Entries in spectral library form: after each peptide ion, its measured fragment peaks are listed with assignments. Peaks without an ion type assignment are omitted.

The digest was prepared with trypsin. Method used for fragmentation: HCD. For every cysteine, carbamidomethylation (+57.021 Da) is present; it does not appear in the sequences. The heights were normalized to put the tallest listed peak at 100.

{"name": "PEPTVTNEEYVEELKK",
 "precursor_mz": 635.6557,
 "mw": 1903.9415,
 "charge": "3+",
 "data": {"173.128": [8, "internal-TV-CO"], "199.108": [100, "a2"], "201.124": [6, "internal-TV"], "216.098": [9, "internal-TN"], "227.103": [52, "b2"], "229.120": [8, "internal-VE"], "242.186": [7, "internal-LK"], "259.093": [12, "internal-EE"], "275.208": [12, "y2"], "280.166": [15, "internal-PTV-H2O"], "298.177": [8, "internal-PTV"], "358.163": [8, "internal-VEE"], "388.294": [10, "y3"], "399.227": [8, "internal-PTVT"], "425.204": [7, "b4"], "506.263": [11, "b5-H2O"], "517.336": [11, "y4"], "524.272": [12, "b5"], "607.308": [7, "b6-H2O"], "625.311": [7, "b6"], "642.310": [7, "internal-PTVTNE"], "646.379": [28, "y5"], "691.348": [7, "y11++"], "739.362": [7, "b7"], "745.450": [27, "y6"], "791.408": [6, "y13++"], "839.932": [27, "y14++"], "908.509": [34, "y7"], "997.453": [6, "b9"], "1020.538": [7, "y8-NH3"], "1037.551": [21, "y8"], "1166.599": [10, "y9"], "1280.641": [9, "y10"], "1381.684": [20, "y11"], "1480.753": [8, "y12"]}}
How sure: 99%

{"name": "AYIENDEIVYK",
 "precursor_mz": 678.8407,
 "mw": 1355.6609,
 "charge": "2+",
 "data": {"147.113": [25, "y1"], "207.113": [100, "a2"], "215.139": [15, "internal-IE-CO"], "230.077": [6, "internal-ND"], "235.108": [49, "b2"], "243.135": [12, "internal-IE"], "310.178": [28, "y2"], "359.120": [10, "internal-END"], "409.244": [18, "y3"], "472.207": [12, "internal-IEND"], "488.162": [8, "internal-ENDE"], "522.332": [6, "y4"], "651.369": [6, "y5"], "766.400": [9, "y6"], "880.439": [29, "y7"], "991.483": [7, "y8-H2O"], "1009.488": [45, "y8"], "1122.568": [26, "y9"]}}
How sure: 99%

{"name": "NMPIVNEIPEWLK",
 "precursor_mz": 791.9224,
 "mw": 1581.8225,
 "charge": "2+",
 "data": {"159.091": [10, "Imm-W"], "183.149": [67, "internal-PI-CO"], "211.145": [44, "internal-PI"], "218.096": [42, "a2"], "227.102": [12, "internal-PE"], "246.090": [11, "b2"], "310.211": [11, "internal-PIV"], "343.148": [20, "b3"], "413.181": [16, "internal-PEW"], "446.275": [15, "y3"], "553.301": [17, "internal-PIVNE"], "669.380": [25, "y11++"], "672.377": [100, "y5"], "785.450": [16, "y6"], "914.508": [12, "y7"], "1028.542": [38, "y8"], "1127.612": [49, "y9"]}}
How sure: 99%

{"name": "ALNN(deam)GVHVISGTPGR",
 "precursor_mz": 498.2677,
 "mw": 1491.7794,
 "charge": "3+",
 "data": {"157.134": [100, "a2"], "158.093": [8, "y1-NH3"], "173.129": [35, "internal-IS-CO"], "175.120": [13, "y1"], "185.129": [20, "b2"], "201.124": [7, "internal-IS"], "209.140": [50, "internal-VH-CO"], "237.135": [32, "internal-VH"], "329.194": [10, "y3"], "462.257": [16, "y9++"], "487.262": [11, "y5"], "540.302": [12, "y11++"], "574.296": [35, "y6"], "597.818": [12, "y12++"], "654.838": [23, "y13++"], "687.382": [58, "y7"], "786.450": [30, "y8"], "923.505": [12, "y9"]}}
How sure: 98%

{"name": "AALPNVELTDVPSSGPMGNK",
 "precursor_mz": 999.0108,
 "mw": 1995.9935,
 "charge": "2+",
 "data": {"184.108": [5, "internal-PN-CO"], "212.103": [42, "internal-PN"], "256.165": [4, "b3"], "311.172": [24, "internal-PNV"], "318.177": [5, "y3"], "440.214": [23, "internal-PNVE"], "546.270": [12, "y5"], "553.298": [13, "internal-PNVEL"], "566.330": [9, "b6"], "603.290": [13, "y6"], "690.321": [10, "y7"], "695.370": [5, "b7"], "777.358": [5, "y8"], "856.397": [5, "y9-H2O"], "871.430": [6, "y17++"], "871.929": [10, "y17++ 13C"], "874.410": [100, "y9"], "973.476": [23, "y10"], "1088.505": [17, "y11"], "1171.543": [4, "y12-H2O"], "1189.553": [38, "y12"], "1302.636": [18, "y13"], "1414.656": [5, "y14-NH3"], "1431.683": [24, "y14"], "1741.861": [9, "y17"]}}
How sure: 99%